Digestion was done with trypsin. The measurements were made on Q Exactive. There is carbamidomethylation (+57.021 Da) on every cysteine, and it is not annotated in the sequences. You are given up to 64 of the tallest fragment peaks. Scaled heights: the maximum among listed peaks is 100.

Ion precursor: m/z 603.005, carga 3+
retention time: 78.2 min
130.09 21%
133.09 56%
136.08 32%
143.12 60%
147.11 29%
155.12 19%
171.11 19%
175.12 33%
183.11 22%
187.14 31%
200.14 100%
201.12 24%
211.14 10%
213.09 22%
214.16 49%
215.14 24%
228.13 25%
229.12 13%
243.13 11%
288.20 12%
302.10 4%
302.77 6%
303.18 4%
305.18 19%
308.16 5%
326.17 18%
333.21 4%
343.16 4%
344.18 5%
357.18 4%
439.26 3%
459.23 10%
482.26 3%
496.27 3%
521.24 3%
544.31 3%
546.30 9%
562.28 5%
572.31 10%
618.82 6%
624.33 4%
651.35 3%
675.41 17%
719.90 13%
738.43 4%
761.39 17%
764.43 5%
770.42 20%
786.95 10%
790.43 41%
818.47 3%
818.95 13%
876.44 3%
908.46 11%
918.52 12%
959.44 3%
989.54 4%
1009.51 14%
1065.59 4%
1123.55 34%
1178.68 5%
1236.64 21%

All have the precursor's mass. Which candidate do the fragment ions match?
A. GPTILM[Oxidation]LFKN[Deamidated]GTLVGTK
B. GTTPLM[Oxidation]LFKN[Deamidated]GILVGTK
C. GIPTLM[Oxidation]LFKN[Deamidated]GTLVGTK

Answer: C
The number of matched b and y ions is 8 for A, 3 for B and 10 for C.

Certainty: high
Annotation: {"y1-17": 130.09, "a2": 143.12, "y1": 147.11, "b2": 171.11, "y3": 305.18, "int PTLM[Oxidation]": 459.23, "y15^3": 546.30, "int PTLM[Oxidation]L": 572.31, "y13^2": 719.90, "y14-64^2": 738.43, "y14^2": 770.42, "y15-64^2": 786.95, "y8": 790.43, "y15^2": 818.95, "y9": 918.52, "y10": 1065.59, "y11": 1178.68}